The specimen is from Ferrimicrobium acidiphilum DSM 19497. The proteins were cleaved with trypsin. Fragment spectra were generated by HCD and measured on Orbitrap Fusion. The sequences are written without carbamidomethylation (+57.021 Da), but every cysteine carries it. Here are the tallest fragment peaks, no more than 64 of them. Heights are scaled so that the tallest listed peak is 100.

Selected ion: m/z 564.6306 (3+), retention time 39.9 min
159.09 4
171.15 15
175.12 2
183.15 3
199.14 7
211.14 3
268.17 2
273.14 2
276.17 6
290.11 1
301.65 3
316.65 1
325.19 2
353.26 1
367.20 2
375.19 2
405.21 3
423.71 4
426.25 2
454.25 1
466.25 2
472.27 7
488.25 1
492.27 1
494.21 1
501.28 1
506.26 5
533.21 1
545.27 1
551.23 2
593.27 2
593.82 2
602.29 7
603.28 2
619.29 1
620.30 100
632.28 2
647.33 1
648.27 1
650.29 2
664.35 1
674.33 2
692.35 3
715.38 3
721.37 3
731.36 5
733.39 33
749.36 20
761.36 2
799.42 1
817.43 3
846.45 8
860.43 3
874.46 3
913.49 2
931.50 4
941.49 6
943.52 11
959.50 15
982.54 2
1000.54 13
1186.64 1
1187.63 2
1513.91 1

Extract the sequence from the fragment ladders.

Taking the precursor at m/z 564.6306 with its charge of 3+, we get a neutral mass of 1690.870 Da.

Start at 19.018 (water plus a proton) and follow the y series from the C-terminus:
y1 175.12: +156.10 = R
y2 276.17: +101.05 = T
y3 405.21: +129.04 = E
y? 620.30: +215.09 = a gap that fits N + T, or Q + S (order open)
y? 733.39: +113.09 = L/I
y? 943.52: +210.13 = a gap that fits L/I + P (order open)
y? 1000.54: +57.02 = G
Last y ion to MH+: 691.34 = residues left unassigned

b series, read from the N-terminus, beginning at a proton (1.007):
b2 199.14: +198.13 = maybe V + V
b? 506.26: +307.12 = residues left unassigned
b? 692.35: +186.09 = W
b? 749.36: +57.01 = G
b? 959.50: +210.14 = a gap that fits L/I + P (order open)
b? 1186.64: +227.14 = a gap that fits A + R, or L/I + N, or Q + V (order open)

Joining the ladders at b 1186.64 and y 620.30: 114.06 = maybe N, or G + G
Joining the ladders at b 1186.64 and y 405.21: 101.03 = T

These steps get as far as [198.13][307.12]WG[210.14]L[114.06]TETR, leaving the gaps open. L is written for L/I.

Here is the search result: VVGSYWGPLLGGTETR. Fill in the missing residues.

The gap of 198.13 is VV, calculated 198.137.
The gap of 307.12 is GSY, calculated 307.117.
The gap of 210.14 is PL, calculated 210.137.
The gap of 114.06 is GG, calculated 114.043.
Whole peptide: calculated 1690.868 Da, measured 1690.870.

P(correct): 99%
Fragment matches: 159.09 W immonium, 171.15 a2, 175.12 y1, 183.15 internal PL-CO, 199.14 b2, 211.14 internal PL, 268.17 internal GPL, 273.14 y5-H2O++, 276.17 y2, 301.65 y6-H2O++, 325.19 b4-H2O, 367.20 y7++, 405.21 y3, 454.25 internal WGPL, 472.27 y9++, 488.25 b5-H2O, 494.21 internal GSYW, 506.26 b5, 545.27 y5-H2O, 593.82 y11++, 602.29 y6-H2O, 603.28 y6-NH3, 620.30 y6, 664.35 a6, 674.33 b6-H2O, 692.35 b6, 715.38 y7-H2O, 721.37 a7, 731.36 b7-H2O, 733.39 y7, 749.36 b7, 931.50 a9, 941.49 b9-H2O, 943.52 y9, 959.50 b9, 982.54 y10-H2O, 1000.54 y10, 1186.64 b12, 1187.63 b12 iso1